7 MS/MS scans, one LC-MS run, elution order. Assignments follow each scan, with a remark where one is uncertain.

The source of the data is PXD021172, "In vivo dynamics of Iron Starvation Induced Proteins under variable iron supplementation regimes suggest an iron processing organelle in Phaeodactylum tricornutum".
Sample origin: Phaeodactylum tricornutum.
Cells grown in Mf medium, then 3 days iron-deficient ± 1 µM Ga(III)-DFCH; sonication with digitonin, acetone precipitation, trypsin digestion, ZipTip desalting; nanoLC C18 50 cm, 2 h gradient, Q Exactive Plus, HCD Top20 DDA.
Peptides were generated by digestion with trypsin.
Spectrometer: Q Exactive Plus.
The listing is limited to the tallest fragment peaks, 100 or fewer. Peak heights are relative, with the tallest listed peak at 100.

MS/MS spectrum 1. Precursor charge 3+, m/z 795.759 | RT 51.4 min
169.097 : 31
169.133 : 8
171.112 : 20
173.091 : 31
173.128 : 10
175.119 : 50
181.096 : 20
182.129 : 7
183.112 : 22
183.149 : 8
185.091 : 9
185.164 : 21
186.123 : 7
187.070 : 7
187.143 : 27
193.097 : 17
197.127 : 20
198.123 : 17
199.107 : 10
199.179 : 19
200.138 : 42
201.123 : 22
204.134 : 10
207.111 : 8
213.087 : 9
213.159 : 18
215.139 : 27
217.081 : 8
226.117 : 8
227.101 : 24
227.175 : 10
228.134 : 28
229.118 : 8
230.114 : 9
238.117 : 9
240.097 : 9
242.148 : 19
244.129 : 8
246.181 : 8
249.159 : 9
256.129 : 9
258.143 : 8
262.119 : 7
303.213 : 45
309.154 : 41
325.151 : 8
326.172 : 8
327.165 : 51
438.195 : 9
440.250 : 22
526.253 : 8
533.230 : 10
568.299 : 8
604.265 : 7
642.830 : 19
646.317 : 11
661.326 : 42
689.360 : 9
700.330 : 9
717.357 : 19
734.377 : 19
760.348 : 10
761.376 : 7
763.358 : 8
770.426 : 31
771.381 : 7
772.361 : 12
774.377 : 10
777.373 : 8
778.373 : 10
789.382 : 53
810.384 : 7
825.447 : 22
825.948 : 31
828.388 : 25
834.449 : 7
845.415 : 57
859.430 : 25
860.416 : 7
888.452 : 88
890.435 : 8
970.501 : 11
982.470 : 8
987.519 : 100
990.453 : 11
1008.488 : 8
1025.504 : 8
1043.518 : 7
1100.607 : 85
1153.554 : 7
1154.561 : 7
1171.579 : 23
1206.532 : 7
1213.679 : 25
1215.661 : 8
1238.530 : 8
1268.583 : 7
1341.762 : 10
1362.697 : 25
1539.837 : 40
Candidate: APSSFNLQPTQIIVVQNEDRK with an M+1 precursor (0.99)
Peak annotations: 987.519 is y8; 888.452 is y7; 1100.607 is y9; 845.415 is b8; 789.382 is y6; 327.165 is QPT internal; 303.213 is y2; 661.326 is y5; 309.154 is QPT-H2O internal; 1539.837 is y13; 770.426 is y13 2+; 169.097 is b2; 825.948 is y14-NH3 2+; 228.134 is a3; 828.388 is b8-NH3; 1213.679 is y10; 1171.579 is b11; 825.447 is y14-H2O 2+; 440.250 is LQPT internal; 185.164 is IV-CO internal; 181.096 is PT-H2O internal; 171.112 is PT-CO internal; 242.148 is LQ internal; 199.179 is II-CO internal; 717.357 is b7; 213.159 is IV internal; 198.123 is QP-CO internal; 772.361 is y6-NH3; 646.317 is PSSFNL internal; 970.501 is y8-NH3; 199.107 is PT internal; 1341.762 is y11; 227.175 is II internal; 238.117 is b3-H2O; 230.114 is TQ internal; 256.129 is b3; 689.360 is a7; 185.091 is PS internal; 700.330 is b7-NH3; 325.151 is b4-H2O; 226.117 is QP internal; 1025.504 is b10-H2O; 771.381 is y6-H2O; 262.119 is FN internal; 1154.561 is b11-NH3; 834.449 is y14 2+; 604.265 is b6; 1153.554 is b11-H2O; 1043.518 is b10

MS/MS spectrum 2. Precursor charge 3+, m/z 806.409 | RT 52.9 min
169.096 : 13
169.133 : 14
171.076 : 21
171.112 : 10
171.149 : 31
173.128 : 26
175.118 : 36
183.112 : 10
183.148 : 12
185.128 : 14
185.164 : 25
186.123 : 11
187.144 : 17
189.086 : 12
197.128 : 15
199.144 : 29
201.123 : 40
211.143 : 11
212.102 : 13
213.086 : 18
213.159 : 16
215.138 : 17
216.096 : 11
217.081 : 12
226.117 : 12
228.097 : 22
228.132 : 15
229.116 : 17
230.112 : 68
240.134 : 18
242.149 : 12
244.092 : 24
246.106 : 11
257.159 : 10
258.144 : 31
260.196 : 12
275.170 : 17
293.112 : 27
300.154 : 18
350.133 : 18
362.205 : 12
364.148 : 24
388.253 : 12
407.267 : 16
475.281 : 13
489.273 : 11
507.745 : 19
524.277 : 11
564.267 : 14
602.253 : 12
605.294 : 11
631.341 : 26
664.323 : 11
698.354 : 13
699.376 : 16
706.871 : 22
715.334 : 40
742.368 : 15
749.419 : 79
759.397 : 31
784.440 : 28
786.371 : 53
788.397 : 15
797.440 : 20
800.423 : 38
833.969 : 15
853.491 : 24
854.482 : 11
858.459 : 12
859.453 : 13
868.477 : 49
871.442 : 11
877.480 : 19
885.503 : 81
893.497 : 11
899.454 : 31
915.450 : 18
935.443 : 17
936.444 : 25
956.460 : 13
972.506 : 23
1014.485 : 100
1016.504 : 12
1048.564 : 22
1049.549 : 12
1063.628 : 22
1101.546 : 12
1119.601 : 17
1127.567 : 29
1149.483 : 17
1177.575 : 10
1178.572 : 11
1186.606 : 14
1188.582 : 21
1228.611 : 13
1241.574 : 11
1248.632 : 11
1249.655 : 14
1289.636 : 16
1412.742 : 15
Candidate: DGRDGTIALDLTSENVQDQIQK with an M+1 precursor (0.99)
Peak annotations: 1014.485 is b10; 786.371 is b8; 715.334 is b7; 899.454 is b9; 759.397 is y6; 258.144 is y2-NH3; 1127.567 is b11; 293.112 is b6-NH3 2+; 631.341 is y5; 972.506 is y8; 1188.582 is y10; 507.745 is b10 2+; 300.154 is ALD internal; 275.170 is y2; 1289.636 is y11; 742.368 is y6-NH3; 1228.611 is b12; 602.253 is b6; 858.459 is y7; 388.253 is y3; 1101.546 is y9; 257.159 is y2-H2O

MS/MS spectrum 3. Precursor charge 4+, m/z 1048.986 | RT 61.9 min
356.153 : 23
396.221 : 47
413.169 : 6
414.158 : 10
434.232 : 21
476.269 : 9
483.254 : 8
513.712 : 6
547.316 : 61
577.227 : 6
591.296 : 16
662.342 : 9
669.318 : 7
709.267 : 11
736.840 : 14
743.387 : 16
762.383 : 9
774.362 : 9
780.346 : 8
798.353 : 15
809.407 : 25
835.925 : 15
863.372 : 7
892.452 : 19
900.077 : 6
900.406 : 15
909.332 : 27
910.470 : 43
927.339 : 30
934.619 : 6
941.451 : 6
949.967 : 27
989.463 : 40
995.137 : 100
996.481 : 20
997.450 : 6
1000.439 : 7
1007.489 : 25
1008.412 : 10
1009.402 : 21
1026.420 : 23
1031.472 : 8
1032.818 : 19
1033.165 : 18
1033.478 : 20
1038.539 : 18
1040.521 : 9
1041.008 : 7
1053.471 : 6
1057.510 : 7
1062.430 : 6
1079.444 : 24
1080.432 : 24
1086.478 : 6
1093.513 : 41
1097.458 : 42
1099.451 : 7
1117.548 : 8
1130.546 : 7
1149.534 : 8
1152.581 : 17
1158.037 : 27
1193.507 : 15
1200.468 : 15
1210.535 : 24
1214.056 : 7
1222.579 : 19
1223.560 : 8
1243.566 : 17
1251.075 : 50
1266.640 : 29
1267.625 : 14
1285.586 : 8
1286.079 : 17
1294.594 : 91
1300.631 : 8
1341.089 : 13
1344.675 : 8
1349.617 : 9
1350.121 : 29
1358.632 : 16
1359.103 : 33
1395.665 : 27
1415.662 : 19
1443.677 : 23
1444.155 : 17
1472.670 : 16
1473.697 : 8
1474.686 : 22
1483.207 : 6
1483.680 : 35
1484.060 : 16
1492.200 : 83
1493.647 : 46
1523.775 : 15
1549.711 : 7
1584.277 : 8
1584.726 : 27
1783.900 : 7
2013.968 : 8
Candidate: no reliable match

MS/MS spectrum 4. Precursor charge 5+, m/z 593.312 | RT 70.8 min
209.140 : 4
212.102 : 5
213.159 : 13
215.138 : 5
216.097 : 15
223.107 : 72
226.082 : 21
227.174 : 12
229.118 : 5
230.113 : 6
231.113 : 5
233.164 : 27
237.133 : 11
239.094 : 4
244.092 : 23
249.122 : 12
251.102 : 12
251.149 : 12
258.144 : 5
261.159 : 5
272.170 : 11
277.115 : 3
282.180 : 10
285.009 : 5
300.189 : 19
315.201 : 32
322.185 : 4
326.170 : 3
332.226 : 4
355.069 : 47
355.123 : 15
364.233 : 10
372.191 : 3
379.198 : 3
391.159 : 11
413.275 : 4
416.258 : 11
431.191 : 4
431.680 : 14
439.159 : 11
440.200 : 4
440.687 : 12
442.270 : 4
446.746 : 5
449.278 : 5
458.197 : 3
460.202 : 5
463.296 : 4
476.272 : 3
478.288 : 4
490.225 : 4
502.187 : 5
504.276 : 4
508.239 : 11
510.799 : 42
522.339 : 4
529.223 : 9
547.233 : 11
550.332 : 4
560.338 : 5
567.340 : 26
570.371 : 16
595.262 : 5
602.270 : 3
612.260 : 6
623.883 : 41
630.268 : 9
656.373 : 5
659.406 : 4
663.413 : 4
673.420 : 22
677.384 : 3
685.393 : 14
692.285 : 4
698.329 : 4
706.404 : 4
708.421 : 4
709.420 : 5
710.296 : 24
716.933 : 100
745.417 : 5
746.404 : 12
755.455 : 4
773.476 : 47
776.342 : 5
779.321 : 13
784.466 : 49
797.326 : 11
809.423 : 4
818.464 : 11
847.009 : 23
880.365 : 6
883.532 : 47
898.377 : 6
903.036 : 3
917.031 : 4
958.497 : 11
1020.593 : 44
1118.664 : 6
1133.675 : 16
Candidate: SYKESDSTQNEFLSVLLHVVDRVPAK with an M+1 precursor (0.95)
Peak annotations: 716.933 is y13 2+; 223.107 is a2; 784.466 is y7; 773.476 is y14 2+; 883.532 is y8; 1020.593 is y9; 510.799 is y9 2+; 623.883 is y11 2+; 315.201 is y3; 233.164 is FL-CO internal; 567.340 is y10 2+; 710.296 is b6; 244.092 is NE internal; 847.009 is y15 2+; 673.420 is y12 2+; 226.082 is NE-H2O internal; 300.189 is LSV internal; 570.371 is y5; 1133.675 is y10; 216.097 is NE-CO internal; 685.393 is y6; 213.159 is VL internal; 779.321 is b7-H2O; 440.687 is b8-H2O 2+; 251.102 is b2; 251.149 is LH internal; 227.174 is LL internal; 249.122 is EF-CO internal; 416.258 is y11 3+; 391.159 is NEF internal; 508.239 is b4; 797.326 is b7; 237.133 is HV internal; 282.180 is LSV-H2O internal; 364.233 is LLH internal; 230.113 is TQ internal; 880.365 is b8-H2O; 898.377 is b8; 212.102 is TQ-H2O internal; 258.144 is KE internal; 460.202 is KESD internal; 449.278 is y12 3+; 261.159 is FL internal; 478.288 is y13 3+; 442.270 is y8 2+; 692.285 is b6-H2O; 209.140 is HV-CO internal; 413.275 is LSVL internal; 708.421 is y13-NH3 2+; 490.225 is b4-H2O; 277.115 is EF internal; 379.198 is b3

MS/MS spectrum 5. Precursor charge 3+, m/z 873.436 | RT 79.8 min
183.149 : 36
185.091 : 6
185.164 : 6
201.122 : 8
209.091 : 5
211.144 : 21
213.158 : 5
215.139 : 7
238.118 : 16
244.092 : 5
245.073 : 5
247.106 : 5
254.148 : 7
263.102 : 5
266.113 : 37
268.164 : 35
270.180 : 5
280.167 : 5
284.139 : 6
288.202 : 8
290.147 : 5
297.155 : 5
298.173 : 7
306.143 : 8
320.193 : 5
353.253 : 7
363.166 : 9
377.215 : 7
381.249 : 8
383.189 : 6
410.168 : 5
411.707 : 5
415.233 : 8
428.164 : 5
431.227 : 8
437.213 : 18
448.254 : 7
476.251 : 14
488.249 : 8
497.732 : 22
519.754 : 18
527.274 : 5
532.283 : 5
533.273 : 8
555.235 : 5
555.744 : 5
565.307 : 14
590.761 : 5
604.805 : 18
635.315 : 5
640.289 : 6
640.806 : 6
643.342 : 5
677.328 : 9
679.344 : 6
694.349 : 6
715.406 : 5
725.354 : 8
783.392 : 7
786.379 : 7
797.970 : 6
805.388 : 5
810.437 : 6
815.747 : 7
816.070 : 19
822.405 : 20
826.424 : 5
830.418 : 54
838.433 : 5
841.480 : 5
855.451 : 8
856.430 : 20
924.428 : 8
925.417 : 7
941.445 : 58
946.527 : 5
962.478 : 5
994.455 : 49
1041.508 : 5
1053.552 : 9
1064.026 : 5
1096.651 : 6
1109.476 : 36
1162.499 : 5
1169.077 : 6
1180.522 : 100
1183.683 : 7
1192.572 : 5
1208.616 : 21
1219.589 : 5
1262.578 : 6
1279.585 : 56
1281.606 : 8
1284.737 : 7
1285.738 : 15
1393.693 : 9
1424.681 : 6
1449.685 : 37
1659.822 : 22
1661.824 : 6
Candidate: not identified

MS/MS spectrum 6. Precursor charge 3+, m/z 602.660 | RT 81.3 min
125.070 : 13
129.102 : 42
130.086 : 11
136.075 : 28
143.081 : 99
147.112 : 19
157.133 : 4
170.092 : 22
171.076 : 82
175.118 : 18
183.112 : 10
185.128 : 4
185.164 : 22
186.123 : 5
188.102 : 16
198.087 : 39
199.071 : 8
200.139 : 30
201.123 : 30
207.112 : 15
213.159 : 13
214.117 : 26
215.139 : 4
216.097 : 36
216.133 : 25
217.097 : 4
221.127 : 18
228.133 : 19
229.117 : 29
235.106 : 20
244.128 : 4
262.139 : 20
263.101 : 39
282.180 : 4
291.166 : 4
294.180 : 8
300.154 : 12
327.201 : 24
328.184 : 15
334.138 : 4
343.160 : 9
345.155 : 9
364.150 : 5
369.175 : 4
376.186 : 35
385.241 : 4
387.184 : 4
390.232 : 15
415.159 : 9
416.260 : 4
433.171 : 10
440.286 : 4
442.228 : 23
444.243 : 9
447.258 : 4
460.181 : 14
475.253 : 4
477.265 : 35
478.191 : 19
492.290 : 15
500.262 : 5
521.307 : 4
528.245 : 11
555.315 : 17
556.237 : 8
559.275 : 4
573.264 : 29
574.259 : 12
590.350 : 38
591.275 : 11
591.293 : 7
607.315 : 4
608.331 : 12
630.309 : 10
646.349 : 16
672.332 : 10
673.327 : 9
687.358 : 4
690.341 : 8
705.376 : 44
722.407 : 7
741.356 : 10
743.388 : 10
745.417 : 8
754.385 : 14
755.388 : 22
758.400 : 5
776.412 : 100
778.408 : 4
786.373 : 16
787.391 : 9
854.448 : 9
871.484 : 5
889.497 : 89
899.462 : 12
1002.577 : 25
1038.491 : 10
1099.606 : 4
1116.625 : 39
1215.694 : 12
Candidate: [Carbamidomethyl]-GTFDLVNILADLSKDK (0.50); else other (0.50)
Peak annotations: 776.412 is y7; 889.497 is y8; 705.376 is y6; 129.102 is y1-H2O; 198.087 is b2-H2O; 1116.625 is y10; 590.350 is y5; 216.097 is b2; 376.186 is FDL internal; 477.265 is y4; 573.264 is b5-H2O; 1002.577 is y9; 327.201 is LVN internal; 442.228 is DLVN internal; 262.139 is y2; 147.112 is y1; 478.191 is b4; 188.102 is a2; 786.373 is b7-H2O; 390.232 is y3; 328.184 is DLV internal; 460.181 is b4-H2O; 1215.694 is y11; 899.462 is b8-H2O; 300.154 is LAD internal; 591.275 is b5; 130.086 is y1-NH3; 672.332 is b6-H2O; 444.243 is DLSK internal; 345.155 is b3-H2O; 690.341 is b6; 722.407 is y13 2+; 871.484 is y8-H2O; 758.400 is y7-H2O; 364.150 is TFD internal; 1099.606 is y10-NH3; 244.128 is y2-H2O; 440.286 is LVNI internal; 387.184 is ADLS internal; 687.358 is y6-H2O; 475.253 is FDLV internal

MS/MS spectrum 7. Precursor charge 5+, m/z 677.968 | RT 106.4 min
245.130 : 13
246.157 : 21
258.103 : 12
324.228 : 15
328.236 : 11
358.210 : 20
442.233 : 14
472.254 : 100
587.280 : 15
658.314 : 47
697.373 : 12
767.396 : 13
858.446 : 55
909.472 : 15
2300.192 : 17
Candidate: LVDNPLDAAPFLPLLLPALQTNAESIADPEAR with an M+1 precursor (0.90)
Peak annotations: 472.254 is y4; 658.314 is y6; 246.157 is y2; 587.280 is y5; 909.472 is b9; 324.228 is LPL internal; 442.233 is b4; 767.396 is b7; 245.130 is PF internal